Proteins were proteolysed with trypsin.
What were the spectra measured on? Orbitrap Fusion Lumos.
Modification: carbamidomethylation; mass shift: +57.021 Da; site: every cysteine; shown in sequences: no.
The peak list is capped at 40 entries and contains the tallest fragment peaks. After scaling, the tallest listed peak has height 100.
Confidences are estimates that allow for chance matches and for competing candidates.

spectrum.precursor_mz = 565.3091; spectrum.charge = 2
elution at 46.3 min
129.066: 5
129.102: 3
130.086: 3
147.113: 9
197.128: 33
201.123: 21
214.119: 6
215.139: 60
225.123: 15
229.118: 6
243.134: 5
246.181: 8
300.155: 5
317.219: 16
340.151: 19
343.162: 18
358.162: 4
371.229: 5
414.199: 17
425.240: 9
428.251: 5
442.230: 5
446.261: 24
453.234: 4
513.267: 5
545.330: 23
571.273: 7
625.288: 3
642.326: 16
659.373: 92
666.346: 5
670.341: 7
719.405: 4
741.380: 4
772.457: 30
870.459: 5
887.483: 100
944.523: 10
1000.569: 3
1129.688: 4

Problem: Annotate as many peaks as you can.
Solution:
147.113  y1 +K
246.181  y2 +V
317.219  y3 +A
446.261  y4 +E
545.330  y5 +V
659.373  y6 +N
772.457  y7 +I
887.483  y8 +D
1000.569  y9 +I
243.134  b2 +EI
358.162  b3 +D
129.102  y1-H2O
130.086  y1-NH3
428.251  y4-H2O
870.459  y8-NH3
225.123  b2-H2O
340.151  b3-H2O
453.234  b4-H2O
666.346  b6-H2O
215.139  a2
201.123  int(ID-CO)
214.119  int(NV)
229.118  int(ID)
300.155  int(VEA)
343.162  int(DIN)
414.199  int(NVEA)
442.230  int(DINV)

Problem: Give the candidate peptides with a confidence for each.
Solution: EIDINVEAVK
Confidence: 0.99

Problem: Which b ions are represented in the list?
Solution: b2 and b3.

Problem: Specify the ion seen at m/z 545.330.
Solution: What appears at m/z 545.330 is y5, namely the last 5 residues (VEAVK), charge 1+.

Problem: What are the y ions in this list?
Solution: y1, y2, y3, y4, y5, y6, y7, y8 and y9.